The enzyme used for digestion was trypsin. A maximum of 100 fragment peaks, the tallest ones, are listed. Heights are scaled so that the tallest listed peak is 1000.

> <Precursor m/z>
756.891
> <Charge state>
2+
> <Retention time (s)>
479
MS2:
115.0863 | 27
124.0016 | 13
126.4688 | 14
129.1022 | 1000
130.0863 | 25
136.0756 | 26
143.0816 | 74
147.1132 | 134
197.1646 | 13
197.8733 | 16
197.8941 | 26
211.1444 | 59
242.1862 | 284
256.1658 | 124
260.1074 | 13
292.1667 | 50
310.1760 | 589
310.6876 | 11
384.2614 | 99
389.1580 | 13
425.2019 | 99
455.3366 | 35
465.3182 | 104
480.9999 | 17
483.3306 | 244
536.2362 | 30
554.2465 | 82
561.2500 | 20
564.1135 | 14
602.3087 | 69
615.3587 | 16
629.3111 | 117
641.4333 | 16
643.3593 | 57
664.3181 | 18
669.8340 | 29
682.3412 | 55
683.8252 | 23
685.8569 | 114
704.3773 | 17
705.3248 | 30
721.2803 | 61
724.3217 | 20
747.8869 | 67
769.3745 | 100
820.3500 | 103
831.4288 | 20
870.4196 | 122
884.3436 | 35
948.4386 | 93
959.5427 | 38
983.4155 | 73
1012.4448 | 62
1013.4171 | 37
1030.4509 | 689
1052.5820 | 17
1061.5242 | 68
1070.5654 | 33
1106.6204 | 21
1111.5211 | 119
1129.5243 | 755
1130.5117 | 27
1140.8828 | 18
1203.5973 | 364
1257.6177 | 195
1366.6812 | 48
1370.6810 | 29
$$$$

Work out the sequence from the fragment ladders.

At charge 2+, a precursor m/z of 756.891 gives a neutral mass of 1511.767 Da.

y ladder (C-terminus first), start = water + proton (19.018):
y1 147.1132: +128.0954 = K
y2 310.1760: +163.0628 = Y
y3 425.2019: +115.0259 = D
y4 554.2465: +129.0446 = E
y5 682.3412: +128.0947 = K
y6 769.3745: +87.0333 = S
y7 870.4196: +101.0451 = T
y8 1030.4509: +160.0313 = C(+57.02)
y9 1129.5243: +99.0734 = V
y10 1257.6177: +128.0934 = K
Remainder from the last y ion to MH+: 255.16 = possibly R + V (order not shown)

b ions read from the N-terminal end; the starting point is a proton (1.007):
b2 143.0816: +142.0743 = tentatively A + A
b3 256.1658: +113.0842 = L/I
b4 384.2614: +128.0956 = K
b5 483.3306: +99.0692 = V
b6 643.3593: +160.0287 = C(+57.02)
b ion 959.5427: +316.1834 = a gap of unknown composition
b ion 1203.5973: +244.0546 = possibly D + E (order not shown)
Final b -> MH+ less water: 291.17 = possibly K + Y (order not shown)

These steps get as far as [gap 142.0743]LKVC(cam)TSKEDYK, leaving the gaps open. I and L are not distinguished.

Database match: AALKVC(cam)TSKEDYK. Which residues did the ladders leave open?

The gap of 142.0743 is AA, calculated 142.074.
Its calculated mass is 1511.765 Da, and the precursor gives 1511.767.

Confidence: very high, 99%
Labelled peaks:
115.0863: a2
129.1022: y1-H2O
130.0863: y1-NH3
136.0756: immonium Y
143.0816: b2
147.1132: y1
242.1862: internal LK
256.1658: b3
260.1074: internal VC(cam)
292.1667: y2-H2O
310.1760: y2
384.2614: b4
425.2019: y3
455.3366: a5
465.3182: b5-H2O
483.3306: b5
536.2362: y4-H2O
554.2465: y4
602.3087: b11^2
629.3111: y10^2
643.3593: b6
682.3412: y5
685.8569: y11^2
747.8869: precursor-H2O^2
769.3745: y6
870.4196: y7
959.5427: b9
1012.4448: y8-H2O
1013.4171: y8-NH3
1030.4509: y8
1070.5654: b10-H2O
1111.5211: y9-H2O
1129.5243: y9
1203.5973: b11
1257.6177: y10
1366.6812: b12